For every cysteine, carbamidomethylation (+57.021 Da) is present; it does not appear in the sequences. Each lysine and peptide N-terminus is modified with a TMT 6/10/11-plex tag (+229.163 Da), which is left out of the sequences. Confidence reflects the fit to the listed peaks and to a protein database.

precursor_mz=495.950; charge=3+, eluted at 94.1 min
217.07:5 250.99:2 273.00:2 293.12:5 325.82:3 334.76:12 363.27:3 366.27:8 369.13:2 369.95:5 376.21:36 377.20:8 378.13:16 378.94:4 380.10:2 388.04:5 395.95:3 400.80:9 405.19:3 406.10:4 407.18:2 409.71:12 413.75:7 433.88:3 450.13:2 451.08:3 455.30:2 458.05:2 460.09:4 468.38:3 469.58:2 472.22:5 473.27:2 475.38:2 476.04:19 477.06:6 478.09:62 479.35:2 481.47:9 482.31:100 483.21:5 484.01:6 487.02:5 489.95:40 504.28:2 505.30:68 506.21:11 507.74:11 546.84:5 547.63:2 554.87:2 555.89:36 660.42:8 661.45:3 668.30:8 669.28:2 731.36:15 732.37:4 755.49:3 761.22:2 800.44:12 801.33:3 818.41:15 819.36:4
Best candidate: MSVLASYEK (firm)
PTMs: only the fixed ones
Elemental formula: C61[13C]8H114N12[15N]2O19S
Explained intensity: 67%
Backbone bonds with an ion: 5 of 8
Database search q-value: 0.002
Taxon: Homo sapiens
Precursor neutral mass: 1484.828 Da
Ions assigned:
334.76: y3 2+
366.27: b5 2+
376.21: y1
377.20: y1 M+1
378.13: y4 2+
400.80: b6-H2O 2+
409.71: b6 2+
413.75: y5 2+
482.31: b7-H2O 2+
489.95: p-H2O 3+
505.30: y2
506.21: y2 M+1
555.89: b8 2+
660.42: b4
661.45: b4 M+1
668.30: y3
669.28: y3 M+1
731.36: b5
732.37: b5 M+1
755.49: y4
800.44: b6-H2O
801.33: b6-H2O M+1
818.41: b6
819.36: b6 M+1

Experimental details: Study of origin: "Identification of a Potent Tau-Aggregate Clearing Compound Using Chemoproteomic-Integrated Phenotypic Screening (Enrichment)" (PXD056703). Sample species: Homo sapiens. Sample details: strain: SH-SY5Y; material: cell lysate; extract: streptavidin enrichment of probe-labelled proteins. Digestion protease: trypsin. Measured on Orbitrap Fusion Lumos (CID). Fragments were measured at unit resolution, so match them within 0.5 m/z.